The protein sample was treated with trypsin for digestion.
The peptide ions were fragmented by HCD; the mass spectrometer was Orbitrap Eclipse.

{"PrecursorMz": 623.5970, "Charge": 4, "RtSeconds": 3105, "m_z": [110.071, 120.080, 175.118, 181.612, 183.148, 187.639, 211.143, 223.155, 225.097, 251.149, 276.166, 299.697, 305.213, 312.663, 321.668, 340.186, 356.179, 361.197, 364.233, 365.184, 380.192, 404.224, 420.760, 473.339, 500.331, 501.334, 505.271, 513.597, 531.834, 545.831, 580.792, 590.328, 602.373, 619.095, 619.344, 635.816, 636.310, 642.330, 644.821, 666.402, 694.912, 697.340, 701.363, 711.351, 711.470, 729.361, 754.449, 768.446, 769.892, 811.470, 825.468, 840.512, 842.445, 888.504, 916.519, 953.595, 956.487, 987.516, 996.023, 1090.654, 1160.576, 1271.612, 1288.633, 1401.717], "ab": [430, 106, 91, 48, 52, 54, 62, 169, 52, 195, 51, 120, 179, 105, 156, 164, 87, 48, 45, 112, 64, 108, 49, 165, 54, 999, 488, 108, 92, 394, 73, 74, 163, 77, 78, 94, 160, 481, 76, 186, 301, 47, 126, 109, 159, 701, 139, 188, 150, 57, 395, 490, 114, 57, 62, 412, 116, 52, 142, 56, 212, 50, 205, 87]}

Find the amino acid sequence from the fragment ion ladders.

Precursor: m/z 623.5970; charge: 4+; neutral mass: 2490.359 Da.

From a start of water plus a proton (19.018), the y ions read from the C-terminal end:
y1 175.118: +156.100 = R
y2 276.166: +101.048 = T
y3 404.224: +128.058 = Q
y4 505.271: +101.047 = T
y5 642.330: +137.059 = H
y6 729.361: +87.031 = S
y7 842.445: +113.084 = L/I
y8 956.487: +114.042 = N
y10 1160.576: +204.089 = possibly F + G (order not shown)
y11 1288.633: +128.057 = Q
y12 1401.717: +113.084 = L/I
Step from the last y ion to MH+: 1089.65 = a stretch that the mass alone does not identify

The b ions, taken from the N-terminus, build up from a proton (1.007):
b2 501.334: +500.327 = possibly P + V, after taking off the terminal +304.21 (order not shown)
b4 711.470: +210.136 = possibly L/I + P (order not shown)
b5 840.512: +129.042 = E
b6 953.595: +113.083 = L/I
b7 1090.654: +137.059 = H

Result: [500.327 Da][210.136 Da]ELHLQ[204.089 Da]NLSHTQTR, incomplete where a mass is shown. Read L as L or I.

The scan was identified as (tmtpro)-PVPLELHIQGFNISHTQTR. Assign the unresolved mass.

(tmtpro)-PV weighs 500.328, for the gap of 500.327.
PL weighs 210.137, for the gap of 210.136.
GF weighs 204.090, for the gap of 204.089.
The whole peptide comes to 2490.367 Da, against 2490.359 measured.

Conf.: very high
Marked peaks:
- 501.334: b(2)
- 729.361: y(6)
- 840.512: b(5)
- 505.271: y(4)
- 642.330: y(5)
- 110.071: H immonium
- 953.595: b(6)
- 825.468: b(12) 2+
- 545.831: b(7) 2+
- 694.912: b(10) 2+
- 1160.576: y(10)
- 1288.633: y(11)
- 251.149: int(LH)
- 768.446: b(11) 2+
- 666.402: b(9) 2+
- 305.213: intact tag
- 223.155: int(LH-CO)
- 473.339: a(2)
- 340.186: int(PLE)
- 602.373: b(8) 2+
- 636.310: y(11)-NH3 2+
- 711.470: b(4)
- 321.668: y(5) 2+
- 769.892: y(13) 2+
- 996.023: y(17) 2+
- 701.363: y(12) 2+
- 956.487: y(8)
- 842.445: y(7)
- 365.184: y(6) 2+
- 711.351: y(6)-H2O
- 404.224: y(3)
- 513.597: y(13) 3+
- 120.080: F immonium
- 312.663: y(5)-H2O 2+
- 635.816: y(11)-H2O 2+
- 175.118: y(1)
- 356.179: y(6)-H2O 2+
- 1401.717: y(12)
- 619.344: precursor-NH3 4+
- 619.095: precursor-H2O 4+
- 644.821: y(11) 2+
- 590.328: int(PLELH)
- 580.792: y(10) 2+
- 380.192: int(ELH)
- 916.519: b(14)-H2O 2+
- 211.143: int(PL)
- 1090.654: b(7)
- 225.097: int(SH)
- 183.148: int(PL-CO)
- 987.516: y(17)-NH3 2+
- 276.166: y(2)
- 1271.612: y(11)-NH3
- 364.233: int(LHI)